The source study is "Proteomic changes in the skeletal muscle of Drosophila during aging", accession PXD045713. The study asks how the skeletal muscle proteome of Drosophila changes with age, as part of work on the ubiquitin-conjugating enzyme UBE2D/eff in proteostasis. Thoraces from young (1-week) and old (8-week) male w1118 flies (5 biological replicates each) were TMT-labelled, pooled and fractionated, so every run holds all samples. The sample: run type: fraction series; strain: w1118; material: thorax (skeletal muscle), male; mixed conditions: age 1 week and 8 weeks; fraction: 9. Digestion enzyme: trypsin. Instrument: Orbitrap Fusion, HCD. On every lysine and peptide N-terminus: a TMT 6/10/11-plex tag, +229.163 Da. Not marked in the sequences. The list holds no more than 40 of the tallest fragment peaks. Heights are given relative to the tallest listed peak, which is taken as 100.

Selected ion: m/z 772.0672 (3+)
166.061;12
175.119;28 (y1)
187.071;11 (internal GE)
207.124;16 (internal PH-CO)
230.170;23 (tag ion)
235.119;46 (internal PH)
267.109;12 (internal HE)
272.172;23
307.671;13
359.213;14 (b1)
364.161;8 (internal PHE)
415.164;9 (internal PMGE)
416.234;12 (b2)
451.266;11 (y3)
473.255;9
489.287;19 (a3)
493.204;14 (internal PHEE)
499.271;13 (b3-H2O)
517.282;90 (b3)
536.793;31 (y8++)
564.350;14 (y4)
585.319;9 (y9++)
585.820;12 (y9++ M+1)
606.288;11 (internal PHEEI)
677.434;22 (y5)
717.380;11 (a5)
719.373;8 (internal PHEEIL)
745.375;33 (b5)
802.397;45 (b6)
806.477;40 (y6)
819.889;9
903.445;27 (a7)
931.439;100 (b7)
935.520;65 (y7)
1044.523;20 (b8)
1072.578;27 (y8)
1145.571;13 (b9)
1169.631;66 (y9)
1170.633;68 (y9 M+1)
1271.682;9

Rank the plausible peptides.
EGTPMGELTPHEEILYLR - 99%